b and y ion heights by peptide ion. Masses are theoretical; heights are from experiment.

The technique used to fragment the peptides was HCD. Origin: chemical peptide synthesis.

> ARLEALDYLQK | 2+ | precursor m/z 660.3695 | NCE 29
769.4203/100 "b7",
932.4836/67 "b8",
1045.5676/67 "b9",
551.3188/33 "y4",
1173.6262/33 "b10",
147.1128/27 "y1",
275.1714/27 "y2",
388.2554/13 "y3",
654.3933/13 "b6",
466.7455/7 "b8^2"

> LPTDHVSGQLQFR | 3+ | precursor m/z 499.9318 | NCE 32
835.4421/100 "y7",
692.8521/88 "y12^2",
450.2459/39 "y3",
563.3300/39 "y4",
748.4100/32 "y6",
536.2883/30 "y9^2",
644.3256/30 "y11^2",
934.5105/27 "y8",
322.1874/17 "y2",
593.8018/14 "y10^2",
175.1190/12 "y1",
564.2776/10 "b5",
691.3886/8 "y5",
211.1441/7 "b2",
1071.5695/6 "y9",
282.6425/4 "b5^2",
468.2327/4 "b9^2",
282.1686/3 "y4^2",
1186.5963/3 "y10",
663.3461/2 "b6",
332.1767/1 "b6^2",
375.6927/1 "b7^2",
662.3383/1 "b12^2",
1287.6440/1 "y11"

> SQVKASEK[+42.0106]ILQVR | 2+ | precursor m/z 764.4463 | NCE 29
1085.6313/100 "y9",
607.3668/73 "y10^2",
216.0979/67 "b2",
1014.5942/66 "y8",
656.9010/46 "y11^2",
1213.7263/36 "y10",
315.1663/30 "b3",
514.2984/23 "b5",
402.2459/15 "y3",
515.3300/14 "y4",
798.5196/14 "y6",
927.5622/14 "y7",
1312.7947/13 "y11",
175.1190/11 "y1",
274.1874/11 "y2",
628.4141/9 "y5",
1126.6466/5 "b10",
1013.5626/4 "b9",
1353.7737/4 "b12",
443.2613/3 "b4"

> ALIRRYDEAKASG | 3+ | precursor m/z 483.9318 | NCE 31
608.8435/100 "b10^2",
444.7561/55 "b7^2",
163.0713/48 "y2",
644.3621/28 "b11^2",
544.7960/23 "b9^2",
509.2774/20 "b8^2",
185.1284/5 "b2",
562.2831/5 "y6",
234.1084/4 "y3",
305.7110/4 "b5^2",
433.2405/3 "y5",
362.2034/2 "y4"

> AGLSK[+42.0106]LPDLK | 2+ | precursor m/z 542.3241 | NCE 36
472.2766/100 "y4",
260.1969/55 "y2",
842.4982/48 "y7",
585.3607/36 "y5",
755.4662/16 "y6",
147.1128/14 "y1",
242.1499/9 "b3",
375.2238/7 "y3",
129.0659/6 "b2",
329.1819/5 "b4",
421.7527/5 "y7^2",
499.2875/3 "b5",
955.5823/3 "y8",
1012.6037/3 "y9",
378.2367/2 "y6^2",
478.2948/2 "y8^2",
612.3715/1 "b6"